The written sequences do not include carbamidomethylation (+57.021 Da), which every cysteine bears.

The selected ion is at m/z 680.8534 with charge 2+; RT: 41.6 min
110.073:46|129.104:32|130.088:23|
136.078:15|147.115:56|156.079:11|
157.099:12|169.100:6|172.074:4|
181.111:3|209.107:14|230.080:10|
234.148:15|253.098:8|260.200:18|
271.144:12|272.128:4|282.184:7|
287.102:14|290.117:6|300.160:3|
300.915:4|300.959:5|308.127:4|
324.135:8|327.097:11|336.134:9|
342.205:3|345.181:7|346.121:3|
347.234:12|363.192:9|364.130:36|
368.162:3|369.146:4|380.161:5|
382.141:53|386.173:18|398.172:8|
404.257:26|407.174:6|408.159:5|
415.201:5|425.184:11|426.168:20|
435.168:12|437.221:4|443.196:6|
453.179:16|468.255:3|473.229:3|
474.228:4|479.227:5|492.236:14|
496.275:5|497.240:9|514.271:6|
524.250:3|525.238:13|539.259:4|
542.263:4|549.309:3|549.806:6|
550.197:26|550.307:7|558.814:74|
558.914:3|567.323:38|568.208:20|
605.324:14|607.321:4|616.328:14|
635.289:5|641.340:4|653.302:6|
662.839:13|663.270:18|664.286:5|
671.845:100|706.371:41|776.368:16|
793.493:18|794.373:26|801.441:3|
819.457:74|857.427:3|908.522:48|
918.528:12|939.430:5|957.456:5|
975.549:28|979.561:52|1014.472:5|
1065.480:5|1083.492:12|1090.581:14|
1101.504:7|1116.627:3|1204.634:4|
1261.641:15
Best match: EDHADLIYGSIK
Estimated confidence: secure, 99%
Molecular formula: C60H93N15O21
Theoretical neutral mass: 1359.6670 Da
Precursor error: +18.5 ppm
Intensity explained: 62%
Bonds covered: 10 of 11
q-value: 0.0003
Source protein: Protein translocase subunit SecA (secA, A0A2X0R1Y7)
Residues: 400-411
Taxon: Brochothrix thermosphacta
Measured neutral mass: 1359.692 Da
Order taken from the database: none
Explained peaks: 110.073 immonium H, 129.104 y1-H2O, 130.088 y1-NH3, 136.078 immonium Y, 147.115 y1, 181.111 int(HA-CO), 209.107 int(HA), 253.098 int(DH), 260.200 y2, 290.117 int(YGS-H2O), 300.160 int(ADL), 308.127 int(YGS), 324.135 int(DHA), 342.205 int(DLI), 347.234 y3, 364.130 b3-H2O, 382.141 b3, 404.257 y4, 425.184 a4, 435.168 b4-H2O, 437.221 int(HADL), 453.179 b4, 479.227 b8(2+), 549.309 y5-H2O, 549.806 y10-H2O(2+), 550.197 b5-H2O, 550.307 y10-H2O(2+) M+1, 558.814 y10(2+), 567.323 y5, 568.208 b5, 607.321 y11-H2O(2+), 616.328 y11(2+), 671.845 parent-H2O(2+), 776.368 b7-H2O, 793.493 y7, 794.373 b7, 908.522 y8, 939.430 b8-H2O, 979.561 y9, 1014.472 b9, 1083.492 b10-H2O, 1101.504 b10, 1116.627 y10

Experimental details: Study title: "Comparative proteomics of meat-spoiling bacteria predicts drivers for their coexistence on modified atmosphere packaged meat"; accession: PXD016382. Recorded for this sample: material: bacterial cells; medium: meat simulation medium; time: exponential growth phase. Proteolysis was carried out with trypsin. Precursors were fragmented using HCD; instrument: Q Exactive HF-X.